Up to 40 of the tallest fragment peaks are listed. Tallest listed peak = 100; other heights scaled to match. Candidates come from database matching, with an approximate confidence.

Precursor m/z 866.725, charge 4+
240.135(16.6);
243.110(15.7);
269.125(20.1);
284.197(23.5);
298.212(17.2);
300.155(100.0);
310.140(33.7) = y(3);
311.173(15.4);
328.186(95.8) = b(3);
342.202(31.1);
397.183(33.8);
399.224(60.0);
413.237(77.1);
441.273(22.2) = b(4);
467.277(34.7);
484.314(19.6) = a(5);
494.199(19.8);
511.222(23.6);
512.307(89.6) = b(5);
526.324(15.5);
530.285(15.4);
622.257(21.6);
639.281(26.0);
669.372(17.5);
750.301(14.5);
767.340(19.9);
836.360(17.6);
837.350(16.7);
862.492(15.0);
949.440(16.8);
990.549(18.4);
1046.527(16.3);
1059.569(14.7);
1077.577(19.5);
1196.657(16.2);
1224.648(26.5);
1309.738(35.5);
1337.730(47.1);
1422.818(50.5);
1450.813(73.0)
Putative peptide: VLDLAIPVNRPGQIQSFLLPGNQNQQSILSGF
Chance of being right: 0.60
Could also be: none found
Neutral mass: 3462.871 Da

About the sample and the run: The peptides come from proteins digested with trypsin. Fragmented using HCD.